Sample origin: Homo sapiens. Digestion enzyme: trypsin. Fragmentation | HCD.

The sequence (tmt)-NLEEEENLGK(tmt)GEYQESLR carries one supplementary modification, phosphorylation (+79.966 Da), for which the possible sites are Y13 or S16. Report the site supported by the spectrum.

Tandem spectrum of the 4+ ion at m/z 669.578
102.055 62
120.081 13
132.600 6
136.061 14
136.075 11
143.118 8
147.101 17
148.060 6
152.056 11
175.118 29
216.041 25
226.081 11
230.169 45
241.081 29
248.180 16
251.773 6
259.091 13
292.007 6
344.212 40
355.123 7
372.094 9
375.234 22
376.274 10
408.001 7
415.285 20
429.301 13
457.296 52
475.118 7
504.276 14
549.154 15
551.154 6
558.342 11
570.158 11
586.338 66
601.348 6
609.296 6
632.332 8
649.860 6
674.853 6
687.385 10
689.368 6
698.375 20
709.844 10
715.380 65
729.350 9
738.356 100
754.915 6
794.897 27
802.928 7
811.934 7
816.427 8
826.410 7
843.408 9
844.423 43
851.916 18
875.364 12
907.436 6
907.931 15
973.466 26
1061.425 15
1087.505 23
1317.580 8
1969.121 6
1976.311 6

The peptide is (tmt)-NLEEEENLGK(tmt)GEY(ph)QESLR, with the modification on Y13. A modification at Y13 accounts for y(3) at 375.234, y(4) at 504.276 and y(5) at 632.332, whereas one at S16 does not.

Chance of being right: 0.99
Explained peaks: y(10)(2+) = 738.356, b(3) = 586.338, b(4) = 715.380, Imm-E = 102.055, b(2) = 457.296, whole tag = 230.169, b(5) = 844.423, b(1) = 344.212, internal EE-H2O = 241.081, y(1) = 175.118, y(11)(2+) = 794.897, b(6) = 973.466, Imm-Y(ph) = 216.041, b(7) = 1087.505, y(3) = 375.234, internal GK(tmt) = 415.285, y(12)(2+) = 851.916, y(13)-NH3(2+) = 907.931, y(8) = 1061.425, y(4) = 504.276, a(2) = 429.301, internal EE = 259.091, y(6) = 875.364, a(3) = 558.342, Imm-Y = 136.075, y(9)(2+) = 709.844, a(4) = 687.385, y(12)-NH3(2+) = 843.408, y(10)-H2O(2+) = 729.350, internal Y(ph)Q = 372.094, y(5) = 632.332, a(5) = 816.427, b(5)-H2O = 826.410, y(13)-H2O(2+) = 907.436, internal GK(tmt)GE = 601.348